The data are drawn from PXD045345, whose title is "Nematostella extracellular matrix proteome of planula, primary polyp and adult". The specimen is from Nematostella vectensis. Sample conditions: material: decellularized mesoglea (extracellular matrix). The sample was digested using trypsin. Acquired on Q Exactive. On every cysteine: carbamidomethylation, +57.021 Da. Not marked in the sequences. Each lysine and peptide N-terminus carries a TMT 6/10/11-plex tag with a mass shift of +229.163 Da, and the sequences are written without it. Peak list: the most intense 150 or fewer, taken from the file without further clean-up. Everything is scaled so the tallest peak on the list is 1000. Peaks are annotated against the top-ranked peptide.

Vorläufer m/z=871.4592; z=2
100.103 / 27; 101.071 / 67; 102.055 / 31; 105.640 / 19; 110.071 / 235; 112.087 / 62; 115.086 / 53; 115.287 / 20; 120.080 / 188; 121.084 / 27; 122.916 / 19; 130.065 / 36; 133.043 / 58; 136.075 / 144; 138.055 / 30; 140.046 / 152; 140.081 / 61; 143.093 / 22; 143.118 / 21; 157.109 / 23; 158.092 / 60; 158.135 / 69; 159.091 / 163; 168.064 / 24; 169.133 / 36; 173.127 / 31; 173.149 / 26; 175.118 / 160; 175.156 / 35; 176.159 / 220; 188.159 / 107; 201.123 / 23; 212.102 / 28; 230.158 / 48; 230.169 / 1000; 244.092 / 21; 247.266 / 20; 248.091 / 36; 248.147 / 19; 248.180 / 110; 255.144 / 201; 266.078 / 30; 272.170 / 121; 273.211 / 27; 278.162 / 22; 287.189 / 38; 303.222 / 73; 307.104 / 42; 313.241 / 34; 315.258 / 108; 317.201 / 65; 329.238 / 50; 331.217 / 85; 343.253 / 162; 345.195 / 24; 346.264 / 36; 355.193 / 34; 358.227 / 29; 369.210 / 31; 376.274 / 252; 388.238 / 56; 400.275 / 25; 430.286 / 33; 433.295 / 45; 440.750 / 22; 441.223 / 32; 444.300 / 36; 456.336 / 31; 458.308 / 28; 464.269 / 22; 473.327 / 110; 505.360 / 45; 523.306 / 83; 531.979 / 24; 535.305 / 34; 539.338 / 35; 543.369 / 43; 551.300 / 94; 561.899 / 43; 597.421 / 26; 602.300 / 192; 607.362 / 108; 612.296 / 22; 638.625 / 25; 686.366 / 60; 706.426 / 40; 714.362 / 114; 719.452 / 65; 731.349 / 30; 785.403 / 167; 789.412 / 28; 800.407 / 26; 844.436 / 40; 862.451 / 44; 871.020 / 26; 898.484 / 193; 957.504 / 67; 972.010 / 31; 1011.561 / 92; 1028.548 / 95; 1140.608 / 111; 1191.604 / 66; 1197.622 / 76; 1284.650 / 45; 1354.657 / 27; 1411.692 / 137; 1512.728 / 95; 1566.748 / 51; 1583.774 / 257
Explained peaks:
102.06	imm(E)
112.09	imm(R-NH3)
136.08	imm(Y)
157.11	y1-H2O
158.09	y1-NH3
159.09	imm(W)
175.12	y1
230.17	cleaved tag
255.14	y2-NH3
272.17	y2
303.22	a1
331.22	b1
388.24	b2
441.22	y3-NH3
523.31	a3
551.30	b3
602.30	y5
686.37	a4
714.36	b4
731.35	y6
785.40	b5
844.44	y7
862.45	precursor-H2O++
898.48	b6
957.50	y8
1011.56	b7
1028.55	y9
1140.61	b8
1191.60	y10
1197.62	b9
1284.65	b10
1411.69	y12
Peptide matches:
  TGYYALIEGSWPR | secure, 99%
Mass error: +0.0 ppm
Intensity explained: 48%
Cleavages seen: 12 of 12
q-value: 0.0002
Protein: MAM domain-containing protein (NEMVEDRAFT_v1g51496, A7SA61)
Position in protein: 37-49
Order taken from the database: none